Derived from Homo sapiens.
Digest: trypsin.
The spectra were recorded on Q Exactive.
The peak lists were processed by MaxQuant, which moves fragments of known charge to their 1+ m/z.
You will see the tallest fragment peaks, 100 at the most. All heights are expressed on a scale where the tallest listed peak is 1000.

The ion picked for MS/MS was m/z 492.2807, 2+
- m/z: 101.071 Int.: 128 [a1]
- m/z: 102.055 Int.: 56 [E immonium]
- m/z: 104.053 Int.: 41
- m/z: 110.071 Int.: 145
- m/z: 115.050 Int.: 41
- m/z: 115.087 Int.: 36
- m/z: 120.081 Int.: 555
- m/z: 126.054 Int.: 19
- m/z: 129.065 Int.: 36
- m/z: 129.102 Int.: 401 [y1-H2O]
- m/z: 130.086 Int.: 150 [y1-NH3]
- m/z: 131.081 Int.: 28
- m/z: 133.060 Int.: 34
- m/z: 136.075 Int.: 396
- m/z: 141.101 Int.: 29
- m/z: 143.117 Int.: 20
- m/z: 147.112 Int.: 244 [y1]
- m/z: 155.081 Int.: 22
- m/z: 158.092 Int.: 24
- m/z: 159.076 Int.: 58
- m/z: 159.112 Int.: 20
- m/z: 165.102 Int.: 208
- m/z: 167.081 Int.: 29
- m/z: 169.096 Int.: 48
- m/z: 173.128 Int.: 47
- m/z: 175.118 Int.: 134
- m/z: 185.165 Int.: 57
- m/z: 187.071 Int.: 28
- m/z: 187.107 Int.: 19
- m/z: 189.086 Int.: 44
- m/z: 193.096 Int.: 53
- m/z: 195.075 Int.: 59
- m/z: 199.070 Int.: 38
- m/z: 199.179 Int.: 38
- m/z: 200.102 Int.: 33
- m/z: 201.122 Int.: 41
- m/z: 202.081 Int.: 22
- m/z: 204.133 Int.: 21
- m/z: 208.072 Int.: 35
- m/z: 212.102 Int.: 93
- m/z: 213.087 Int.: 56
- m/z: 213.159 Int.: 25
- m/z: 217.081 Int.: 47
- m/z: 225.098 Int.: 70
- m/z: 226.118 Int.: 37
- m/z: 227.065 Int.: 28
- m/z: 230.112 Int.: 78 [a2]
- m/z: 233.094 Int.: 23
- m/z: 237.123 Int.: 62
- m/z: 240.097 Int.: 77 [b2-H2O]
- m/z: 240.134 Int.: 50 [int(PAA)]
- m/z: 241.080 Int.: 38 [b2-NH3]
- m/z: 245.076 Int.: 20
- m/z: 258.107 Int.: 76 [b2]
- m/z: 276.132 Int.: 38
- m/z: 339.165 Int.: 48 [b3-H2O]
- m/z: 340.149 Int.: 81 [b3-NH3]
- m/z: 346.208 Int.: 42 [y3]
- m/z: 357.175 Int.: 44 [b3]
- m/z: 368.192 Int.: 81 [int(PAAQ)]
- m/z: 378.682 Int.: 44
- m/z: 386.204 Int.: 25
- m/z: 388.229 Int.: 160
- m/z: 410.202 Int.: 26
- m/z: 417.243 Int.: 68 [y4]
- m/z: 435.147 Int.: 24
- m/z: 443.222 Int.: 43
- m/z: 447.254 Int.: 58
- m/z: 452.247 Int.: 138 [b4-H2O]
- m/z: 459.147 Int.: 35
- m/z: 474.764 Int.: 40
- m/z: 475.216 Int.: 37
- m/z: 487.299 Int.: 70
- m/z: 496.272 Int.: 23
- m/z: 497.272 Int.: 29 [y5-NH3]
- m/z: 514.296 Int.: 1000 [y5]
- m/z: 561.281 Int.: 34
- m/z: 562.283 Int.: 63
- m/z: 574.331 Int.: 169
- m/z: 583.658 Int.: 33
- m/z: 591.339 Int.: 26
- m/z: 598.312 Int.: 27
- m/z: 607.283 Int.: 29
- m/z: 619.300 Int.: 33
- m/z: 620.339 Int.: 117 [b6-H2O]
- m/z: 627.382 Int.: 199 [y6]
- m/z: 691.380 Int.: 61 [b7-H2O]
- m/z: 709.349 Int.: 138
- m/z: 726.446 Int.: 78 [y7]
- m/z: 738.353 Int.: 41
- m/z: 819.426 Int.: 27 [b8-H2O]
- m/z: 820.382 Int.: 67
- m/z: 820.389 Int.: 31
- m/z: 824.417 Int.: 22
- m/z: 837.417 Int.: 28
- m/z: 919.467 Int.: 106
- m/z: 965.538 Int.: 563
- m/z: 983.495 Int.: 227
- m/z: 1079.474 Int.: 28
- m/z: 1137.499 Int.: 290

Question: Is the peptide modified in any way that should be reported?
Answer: No modifications to list.

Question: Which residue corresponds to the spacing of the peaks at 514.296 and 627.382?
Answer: Difference 113.086, in line with leucine or isoleucine (L/I) (residue mass 113.084).

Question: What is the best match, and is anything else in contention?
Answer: QEVLPAAQK, 0.99

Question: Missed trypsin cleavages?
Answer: No, none.

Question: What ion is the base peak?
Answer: m/z 514.296 represents y5, namely the last 5 residues (PAAQK), charge 1+.

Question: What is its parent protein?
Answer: Zinc finger protein 446 (ZNF446, Q9NWS9), residues 122 to 130.

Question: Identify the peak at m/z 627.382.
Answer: m/z 627.382, ion y6, the last 6 residues (LPAAQK), charge 1+.